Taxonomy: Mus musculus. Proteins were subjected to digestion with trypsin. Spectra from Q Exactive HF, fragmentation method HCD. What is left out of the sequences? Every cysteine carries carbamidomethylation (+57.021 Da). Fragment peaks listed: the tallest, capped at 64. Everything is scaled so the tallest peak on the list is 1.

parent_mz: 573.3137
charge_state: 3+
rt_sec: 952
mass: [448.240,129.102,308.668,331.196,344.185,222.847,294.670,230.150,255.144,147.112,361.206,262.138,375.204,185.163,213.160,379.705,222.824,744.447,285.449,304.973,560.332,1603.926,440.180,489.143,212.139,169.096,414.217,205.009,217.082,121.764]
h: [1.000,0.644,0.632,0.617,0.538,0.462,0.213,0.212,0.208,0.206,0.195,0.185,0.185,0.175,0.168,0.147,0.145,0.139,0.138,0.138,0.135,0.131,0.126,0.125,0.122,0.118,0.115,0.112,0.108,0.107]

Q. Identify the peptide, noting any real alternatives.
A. {"RPGHPAAASEALTKPSK": "99%"}

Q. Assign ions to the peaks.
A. 147.11 y1 +K, 331.20 y3 +PS, 230.15 y4++ +K, 560.33 y5 +T, 448.24 b4, 308.67 b6++ +PA, 344.19 b7++ +A, 379.71 b8++ +A, 129.10 y1-H2O, 414.22 b9-H2O++, 169.10 internal PA, 217.08 internal SE

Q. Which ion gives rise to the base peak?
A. That's b4 at m/z 448.240, in other words the first 4 residues (RPGH), charge 1+.